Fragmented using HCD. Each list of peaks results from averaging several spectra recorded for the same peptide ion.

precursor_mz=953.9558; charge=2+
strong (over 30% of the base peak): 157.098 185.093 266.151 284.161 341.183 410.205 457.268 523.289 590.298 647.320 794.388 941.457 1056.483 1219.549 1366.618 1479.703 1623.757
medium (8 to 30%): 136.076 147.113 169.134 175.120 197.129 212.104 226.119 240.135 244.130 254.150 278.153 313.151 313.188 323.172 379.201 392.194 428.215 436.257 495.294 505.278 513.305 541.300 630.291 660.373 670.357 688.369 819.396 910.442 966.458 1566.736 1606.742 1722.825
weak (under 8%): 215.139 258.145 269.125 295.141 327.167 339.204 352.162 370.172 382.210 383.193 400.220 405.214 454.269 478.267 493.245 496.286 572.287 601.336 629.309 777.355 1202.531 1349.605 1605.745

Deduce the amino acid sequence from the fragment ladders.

The precursor m/z of 953.9558 at charge 2+ translates to a neutral mass of 1905.897 Da.

The y ladder begins at 19.018 (water plus a proton) and is read from the C-terminus:
y1 147.113: +128.095 = K
y2 278.153: +131.040 = M
y3 379.201: +101.048 = T
y4 493.245: +114.044 = N
y5 590.298: +97.053 = P
y6 647.320: +57.022 = G
y7 794.388: +147.068 = F
y8 941.457: +147.069 = F
y9 1056.483: +115.026 = D
y10 1219.549: +163.066 = Y
y11 1366.618: +147.069 = F
y12 1479.703: +113.085 = L/I
y13 1566.736: +87.033 = S
y14 1623.757: +57.021 = G
y15 1722.825: +99.068 = V
Beyond the last y ion, up to the whole peptide (MH+): 184.08 = a gap, perhaps P + S

The b series goes from the N-terminus, and its starting value is a proton (1.007):
b2 185.093: +184.086 = a gap, perhaps P + S
b3 284.161: +99.068 = V
b4 341.183: +57.022 = G
b5 428.215: +87.032 = S
b6 541.300: +113.085 = L/I
b7 688.369: +147.069 = F
b9 966.458: +278.089 = a gap, perhaps D + Y, or F + M, or M + M(+15.99)

What the steps support is [gap 184.086]VGSLFYDFFGPNTMK; they leave the rest open. L stands for leucine or isoleucine, which have the same mass.

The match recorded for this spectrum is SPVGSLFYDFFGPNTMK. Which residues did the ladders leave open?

184.086: SP, 184.085 by calculation
Peptide mass: 1905.897 Da (calculated).

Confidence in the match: near certain
Peak assignments: 136.076: imm(Y), 147.113: y1, 157.098: a2, 169.134: int(PV-CO), 185.093: b2, 197.129: int(PV), 212.104: int(PN), 226.119: int(VGS-H2O), 240.135: int(GSL-H2O), 244.130: int(VGS), 254.150: int(PVG), 258.145: int(GSL), 266.151: b3-H2O, 269.125: int(GPN), 278.153: y2, 284.161: b3, 295.141: int(FF), 313.151: int(PNT), 313.188: a4, 323.172: b4-H2O, 341.183: b4, 352.162: int(FFG), 370.172: int(GPNT), 379.201: y3, 400.220: a5, 405.214: int(GSLF), 410.205: b5-H2O, 428.215: b5, 454.269: int(PVGSL), 493.245: y4, 513.305: a6, 523.289: b6-H2O, 541.300: b6, 572.287: y5-H2O, 590.298: y5, 601.336: int(PVGSLF), 629.309: y6-H2O, 630.291: y6-NH3, 647.320: y6, 660.373: a7, 670.357: b7-H2O, 688.369: b7, 777.355: y7-NH3, 794.388: y7, 910.442: y16++, 941.457: y8, 966.458: b9, 1056.483: y9, 1202.531: y10-NH3, 1219.549: y10, 1366.618: y11, 1479.703: y12, 1566.736: y13, 1605.745: y14-H2O, 1606.742: y14-NH3, 1623.757: y14, 1722.825: y15